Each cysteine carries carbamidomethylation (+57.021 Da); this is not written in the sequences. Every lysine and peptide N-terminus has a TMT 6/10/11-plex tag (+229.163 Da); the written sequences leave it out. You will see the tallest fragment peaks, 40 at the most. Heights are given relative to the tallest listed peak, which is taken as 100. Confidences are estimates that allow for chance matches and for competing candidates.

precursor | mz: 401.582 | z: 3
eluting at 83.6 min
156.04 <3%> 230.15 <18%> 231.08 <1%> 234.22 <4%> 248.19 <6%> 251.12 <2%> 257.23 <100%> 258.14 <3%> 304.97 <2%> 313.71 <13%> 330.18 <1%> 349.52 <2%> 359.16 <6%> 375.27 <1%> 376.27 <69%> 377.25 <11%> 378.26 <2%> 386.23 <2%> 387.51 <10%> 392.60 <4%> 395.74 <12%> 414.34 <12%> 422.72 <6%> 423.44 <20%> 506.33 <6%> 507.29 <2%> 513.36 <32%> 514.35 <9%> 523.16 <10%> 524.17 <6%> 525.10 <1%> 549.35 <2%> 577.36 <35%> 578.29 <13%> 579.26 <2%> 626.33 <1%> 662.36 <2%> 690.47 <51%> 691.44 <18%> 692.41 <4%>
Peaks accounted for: y5 577.36, y6 +L 690.47, b3 +AVL 513.36, b3++ 257.23, b4++ +L 313.71, parent-H2O+++ 395.74, b3 iso1 514.35, y5 iso1 578.29, y6 iso1 691.44
Hits:
1. AVLLLDSSR | 45%
2. anything else | 55%
Observed mass: 1201.724 Da

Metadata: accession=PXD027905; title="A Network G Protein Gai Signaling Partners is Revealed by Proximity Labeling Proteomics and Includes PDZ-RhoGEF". The sample was sourced from Homo sapiens. Protease for the digest: trypsin. Acquired on Orbitrap Fusion with CID. MS2 resolution: low (0.5 m/z tolerance).